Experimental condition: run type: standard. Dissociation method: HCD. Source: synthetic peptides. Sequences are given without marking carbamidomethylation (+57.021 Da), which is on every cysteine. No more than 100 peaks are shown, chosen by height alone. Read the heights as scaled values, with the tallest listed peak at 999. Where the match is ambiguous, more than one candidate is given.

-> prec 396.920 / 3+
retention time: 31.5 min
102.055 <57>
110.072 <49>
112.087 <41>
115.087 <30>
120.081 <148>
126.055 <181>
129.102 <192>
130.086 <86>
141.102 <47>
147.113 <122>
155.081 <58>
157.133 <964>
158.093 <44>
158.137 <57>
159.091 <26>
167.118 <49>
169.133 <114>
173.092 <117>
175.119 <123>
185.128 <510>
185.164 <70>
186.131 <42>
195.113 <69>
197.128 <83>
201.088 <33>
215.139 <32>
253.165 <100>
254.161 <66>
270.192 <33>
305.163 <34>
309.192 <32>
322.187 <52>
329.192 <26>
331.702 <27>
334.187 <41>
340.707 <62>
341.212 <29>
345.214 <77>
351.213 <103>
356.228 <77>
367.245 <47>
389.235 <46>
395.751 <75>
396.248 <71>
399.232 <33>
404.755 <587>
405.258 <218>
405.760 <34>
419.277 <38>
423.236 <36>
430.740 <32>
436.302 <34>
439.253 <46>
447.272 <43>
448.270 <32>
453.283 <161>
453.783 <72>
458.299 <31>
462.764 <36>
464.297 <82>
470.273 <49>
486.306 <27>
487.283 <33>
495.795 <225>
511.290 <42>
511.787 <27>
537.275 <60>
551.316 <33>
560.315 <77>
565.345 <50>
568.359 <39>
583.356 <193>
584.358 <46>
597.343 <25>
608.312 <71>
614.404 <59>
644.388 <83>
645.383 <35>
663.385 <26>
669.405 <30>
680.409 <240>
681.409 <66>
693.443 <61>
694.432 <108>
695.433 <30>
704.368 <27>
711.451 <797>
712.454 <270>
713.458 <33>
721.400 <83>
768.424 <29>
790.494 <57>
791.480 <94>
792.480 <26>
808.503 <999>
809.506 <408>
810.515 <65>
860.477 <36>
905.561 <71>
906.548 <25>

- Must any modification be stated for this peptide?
  No, none to report.

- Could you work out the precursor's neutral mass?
  Take the m/z, subtract 1.00728, multiply what remains by 3, and you get 1187.738 Da.

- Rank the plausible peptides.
  ALVPPPRLPTK, probability 99%

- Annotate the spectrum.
  y1 (147.113), y3 (345.214), y4 (458.299), y5 (614.404), y6 (711.451), y6++ (356.228), y7 (808.503), y7++ (404.755), y8 (905.561), y8++ (453.283), b2 (185.128), y1-H2O (129.102), y1-NH3 (130.086), y6-H2O (693.443), y7-H2O (790.494), y7-NH3 (791.480), b2-H2O (167.118), a2 (157.133), int. VP-CO (169.133), int. PP (195.113), int. VP (197.128), int. PR (254.161), int. RL (270.192), int. PPR (351.213), int. PRL (367.245), int. PPPR (448.270), int. PPRL (464.297), int. PRLPT (565.345), immonium R-NH3 (112.087), a2 isotope (158.137), b2 isotope (186.131), y7++ isotope (405.258), y7++ 2nd isotope (405.760), y8++ isotope (453.783), y6 isotope (712.454), y6 2nd isotope (713.458), y7-NH3 isotope (792.480), y7 isotope (809.506), y7 2nd isotope (810.515)